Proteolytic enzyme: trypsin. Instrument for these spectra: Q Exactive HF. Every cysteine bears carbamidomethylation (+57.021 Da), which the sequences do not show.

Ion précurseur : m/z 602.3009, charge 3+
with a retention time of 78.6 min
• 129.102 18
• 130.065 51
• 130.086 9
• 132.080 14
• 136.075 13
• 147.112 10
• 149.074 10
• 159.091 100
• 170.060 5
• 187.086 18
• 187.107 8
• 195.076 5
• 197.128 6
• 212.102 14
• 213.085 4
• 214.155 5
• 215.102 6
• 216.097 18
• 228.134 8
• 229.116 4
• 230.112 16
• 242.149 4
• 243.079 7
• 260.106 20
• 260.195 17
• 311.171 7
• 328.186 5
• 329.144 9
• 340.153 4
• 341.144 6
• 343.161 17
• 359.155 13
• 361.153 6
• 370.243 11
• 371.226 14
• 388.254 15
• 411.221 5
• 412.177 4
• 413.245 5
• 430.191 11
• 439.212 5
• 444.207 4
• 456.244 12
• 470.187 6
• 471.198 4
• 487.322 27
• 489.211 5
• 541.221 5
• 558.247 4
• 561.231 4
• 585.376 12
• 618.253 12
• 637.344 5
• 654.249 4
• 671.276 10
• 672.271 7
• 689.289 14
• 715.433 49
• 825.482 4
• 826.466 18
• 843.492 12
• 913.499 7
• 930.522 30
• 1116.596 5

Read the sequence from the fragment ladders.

Neutral precursor mass: 1803.881 Da, from m/z 602.3009 at charge 3+.

y series read C-terminus first; origin at water plus a proton (19.018):
y1 147.112: +128.094 = K
y2 260.195: +113.083 = L/I
y3 388.254: +128.059 = Q
y4 487.322: +99.068 = V
y6 715.433: +228.111 = a gap consistent with D + L/I, or E + V, or M + P
y7 843.492: +128.059 = Q
y8 930.522: +87.030 = S
y9 1116.596: +186.074 = W
Delta mass, final y ion to intact peptide (MH+): 688.29 = a stretch that the mass alone does not identify

b series, N-terminal end first, starting from the mass of a proton (1.007):
b2 260.106: +259.099 = a gap consistent with C(+57.02) + V, or M + Q
b3 361.153: +101.047 = T
b4 489.211: +128.058 = Q
b5 618.253: +129.042 = E
b6 689.289: +71.036 = A

The steps fix (259.099 Da)TQEAWSQ(228.111 Da)VQLK, where a mass stands for residues that they leave open. Each L may be isoleucine.

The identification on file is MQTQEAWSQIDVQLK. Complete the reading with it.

- MQ: calculated 259.099, observed 259.099
- ID: calculated 228.111, observed 228.111
Whole peptide: calculated 1803.883 Da, measured 1803.881.

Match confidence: 99%
Peak assignments:
159.091  imm. W
715.433  y6
930.522  y8
487.322  y4
260.106  b2
826.466  y7-NH3
216.097  internal SQ
129.102  y1-H2O
260.195  y2
343.161  internal DVQ
230.112  internal QT
388.254  y3
212.102  internal QT-H2O
371.226  y3-NH3
689.289  b6
359.155  internal TQE
618.253  b5
843.492  y7
456.244  internal QIDV
430.191  internal TQEA
370.243  y3-H2O
147.112  y1
671.276  b6-H2O
130.086  y1-NH3
329.144  internal QEA
228.134  internal VQ
187.107  internal DV-CO
243.079  b2-NH3
913.499  y8-NH3
361.153  b3
215.102  internal DV
341.144  internal TQE-H2O
489.211  b4
1116.596  y9
328.186  internal IDV
214.155  internal QI-CO
413.245  y7-H2O²⁺
471.198  b4-H2O
444.207  internal SQID
229.116  internal ID
242.149  internal QI
825.482  y7-H2O